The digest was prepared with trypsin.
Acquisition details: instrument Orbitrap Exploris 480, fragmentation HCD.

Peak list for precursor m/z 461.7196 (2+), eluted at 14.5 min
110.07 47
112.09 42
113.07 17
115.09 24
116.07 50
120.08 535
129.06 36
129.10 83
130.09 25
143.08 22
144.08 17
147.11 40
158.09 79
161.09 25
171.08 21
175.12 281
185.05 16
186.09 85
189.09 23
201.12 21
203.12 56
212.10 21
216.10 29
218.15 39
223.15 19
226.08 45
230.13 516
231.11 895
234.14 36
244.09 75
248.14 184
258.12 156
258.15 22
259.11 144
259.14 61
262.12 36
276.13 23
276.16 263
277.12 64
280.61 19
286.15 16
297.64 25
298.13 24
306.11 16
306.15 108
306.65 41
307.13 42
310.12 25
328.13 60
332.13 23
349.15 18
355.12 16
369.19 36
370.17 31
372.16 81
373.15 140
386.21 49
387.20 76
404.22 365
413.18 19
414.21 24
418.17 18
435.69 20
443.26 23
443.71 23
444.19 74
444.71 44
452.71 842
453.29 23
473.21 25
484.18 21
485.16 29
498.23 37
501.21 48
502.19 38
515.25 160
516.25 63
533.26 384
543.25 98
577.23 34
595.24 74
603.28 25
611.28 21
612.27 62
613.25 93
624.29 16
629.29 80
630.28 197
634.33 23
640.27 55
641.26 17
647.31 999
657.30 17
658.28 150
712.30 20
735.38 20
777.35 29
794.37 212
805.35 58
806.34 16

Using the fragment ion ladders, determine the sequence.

Converting the precursor at m/z 461.7196 (2+) to neutral mass gives 921.425 Da.

y ions in order from the C-terminus, measured from water plus a proton (19.018):
y1 175.12: +156.10 = R
y2 276.16: +101.04 = T
y3 404.22: +128.06 = Q
y4 533.26: +129.04 = E
y5 647.31: +114.05 = N
y6 794.37: +147.06 = F
MH+ exceeds the last y ion by 128.06, corresponding to Q

The peptide matched here is QFNEQTR; its mass is calculated as 921.430 Da.

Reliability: 99%
Fragment ions: {"112.09": "imm(R-NH3)", "120.08": "imm(F)", "158.09": "y1-NH3", "175.12": "y1", "216.10": "internal-NE-CO", "226.08": "internal-NE-H2O", "244.09": "internal-NE", "248.14": "a2", "258.12": "b2-H2O", "258.15": "y2-H2O", "259.11": "b2-NH3", "259.14": "y2-NH3", "262.12": "internal-FN", "276.13": "b2", "276.16": "y2", "372.16": "b3-H2O", "373.15": "b3-NH3", "386.21": "y3-H2O", "387.20": "y3-NH3", "404.22": "y3", "452.71": "p-H2O 2+", "501.21": "b4-H2O", "502.19": "b4-NH3", "515.25": "y4-H2O", "533.26": "y4", "630.28": "y5-NH3", "647.31": "y5", "777.35": "y6-NH3", "794.37": "y6"}